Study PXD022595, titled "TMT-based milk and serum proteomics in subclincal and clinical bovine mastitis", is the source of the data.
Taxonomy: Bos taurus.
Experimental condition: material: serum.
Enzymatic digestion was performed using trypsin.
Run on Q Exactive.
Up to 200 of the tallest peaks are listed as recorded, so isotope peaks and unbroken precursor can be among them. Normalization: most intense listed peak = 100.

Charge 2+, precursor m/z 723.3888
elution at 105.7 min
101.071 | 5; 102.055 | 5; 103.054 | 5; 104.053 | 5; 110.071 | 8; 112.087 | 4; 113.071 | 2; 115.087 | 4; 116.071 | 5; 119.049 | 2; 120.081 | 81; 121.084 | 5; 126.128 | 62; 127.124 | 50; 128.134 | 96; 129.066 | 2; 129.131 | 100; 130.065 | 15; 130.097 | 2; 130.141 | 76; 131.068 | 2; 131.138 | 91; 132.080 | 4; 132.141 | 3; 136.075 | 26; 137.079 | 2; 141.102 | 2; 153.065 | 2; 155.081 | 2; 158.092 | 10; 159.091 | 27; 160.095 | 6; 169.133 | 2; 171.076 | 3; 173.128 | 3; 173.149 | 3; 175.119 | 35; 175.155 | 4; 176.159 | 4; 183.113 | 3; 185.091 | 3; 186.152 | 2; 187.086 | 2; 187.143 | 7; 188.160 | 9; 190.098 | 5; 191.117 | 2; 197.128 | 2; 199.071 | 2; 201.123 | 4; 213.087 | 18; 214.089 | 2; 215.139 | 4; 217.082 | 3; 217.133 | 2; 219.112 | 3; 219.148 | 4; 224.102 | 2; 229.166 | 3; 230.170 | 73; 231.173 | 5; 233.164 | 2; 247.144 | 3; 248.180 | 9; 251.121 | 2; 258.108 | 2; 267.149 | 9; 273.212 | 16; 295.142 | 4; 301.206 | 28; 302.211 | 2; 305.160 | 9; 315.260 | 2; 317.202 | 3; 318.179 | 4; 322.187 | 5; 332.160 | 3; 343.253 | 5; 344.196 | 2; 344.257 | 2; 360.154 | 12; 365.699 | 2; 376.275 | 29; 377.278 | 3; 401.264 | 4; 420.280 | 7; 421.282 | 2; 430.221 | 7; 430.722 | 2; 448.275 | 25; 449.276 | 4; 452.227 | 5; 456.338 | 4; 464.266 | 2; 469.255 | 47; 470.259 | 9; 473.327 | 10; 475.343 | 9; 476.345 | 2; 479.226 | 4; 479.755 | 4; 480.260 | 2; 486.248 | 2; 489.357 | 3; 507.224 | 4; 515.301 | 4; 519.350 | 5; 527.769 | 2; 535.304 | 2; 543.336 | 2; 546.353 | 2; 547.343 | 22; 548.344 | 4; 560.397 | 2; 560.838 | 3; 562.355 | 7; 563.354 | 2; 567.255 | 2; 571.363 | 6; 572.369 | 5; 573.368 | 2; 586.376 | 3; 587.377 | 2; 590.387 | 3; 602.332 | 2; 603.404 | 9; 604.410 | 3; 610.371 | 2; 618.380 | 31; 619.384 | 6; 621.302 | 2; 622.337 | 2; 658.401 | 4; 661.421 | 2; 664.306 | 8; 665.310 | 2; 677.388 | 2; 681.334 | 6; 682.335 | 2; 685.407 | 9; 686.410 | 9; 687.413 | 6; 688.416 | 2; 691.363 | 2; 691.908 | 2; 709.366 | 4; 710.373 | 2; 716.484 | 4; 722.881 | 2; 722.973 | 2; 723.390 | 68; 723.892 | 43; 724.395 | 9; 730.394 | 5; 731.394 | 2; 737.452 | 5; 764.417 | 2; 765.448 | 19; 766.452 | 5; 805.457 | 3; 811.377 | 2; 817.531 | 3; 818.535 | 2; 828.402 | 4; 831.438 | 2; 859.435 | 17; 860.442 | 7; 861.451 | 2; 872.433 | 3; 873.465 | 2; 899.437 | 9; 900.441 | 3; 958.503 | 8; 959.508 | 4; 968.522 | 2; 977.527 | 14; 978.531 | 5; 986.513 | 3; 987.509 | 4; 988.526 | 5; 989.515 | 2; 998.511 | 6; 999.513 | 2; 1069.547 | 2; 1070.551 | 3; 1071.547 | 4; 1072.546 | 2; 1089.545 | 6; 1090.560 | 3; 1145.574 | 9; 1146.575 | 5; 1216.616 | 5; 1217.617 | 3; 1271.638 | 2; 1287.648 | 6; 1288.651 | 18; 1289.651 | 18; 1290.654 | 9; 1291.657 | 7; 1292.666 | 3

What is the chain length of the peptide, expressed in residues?
10 residues.

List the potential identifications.
(tmt)-AFVAFPDFFR - high

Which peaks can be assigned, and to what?
112.087 imm(R-NH3)
120.081 imm(F)
121.084 imm(F) 13C
126.128 tag reporter
127.124 tag reporter
128.134 tag reporter
129.131 tag reporter
130.141 tag reporter
131.138 tag reporter
132.141 tag reporter 13C
158.092 y1-NH3
175.119 y1
185.091 int. PD-CO
191.117 int. AF-CO
213.087 int. PD
214.089 int. PD 13C
219.112 int. AF
219.148 int. FV-CO
230.170 cleaved tag
231.173 cleaved tag 13C
247.144 int. FV
267.149 int. FF-CO
273.212 a1
295.142 int. FF
301.206 b1
302.211 b1 13C
305.160 y2-NH3
318.179 int. FVA
322.187 y2
360.154 int. FPD
420.280 a2
421.282 a2 13C
448.275 b2
449.276 b2 13C
452.227 y3-NH3
469.255 y3
470.259 y3 13C
507.224 int. FPDF
519.350 a3
547.343 b3
548.344 b3 13C
567.255 y4-NH3
590.387 a4
618.380 b4
619.384 b4 13C
664.306 y5-NH3
665.310 y5-NH3 13C
681.334 y5
682.335 y5 13C
723.390 p(2+)
723.892 p(2+) 13C
724.395 p(2+) 13C2
737.452 a5
765.448 b5
766.452 b5 13C
811.377 y6-NH3
828.402 y6
899.437 y7
900.441 y7 13C
977.527 b7
978.531 b7 13C
998.511 y8
999.513 y8 13C
1145.574 y9
1146.575 y9 13C

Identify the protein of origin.
Maltase-glucoamylase (MGAM, A0ABI0NWJ5), residues 1350 to 1359.

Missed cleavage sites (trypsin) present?
No missed sites.

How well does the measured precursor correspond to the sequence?
theoretical_mz=723.3926; error=-5.2 ppm.

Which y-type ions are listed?
y1, y2, y3, y5, y6, y7, y8 and y9.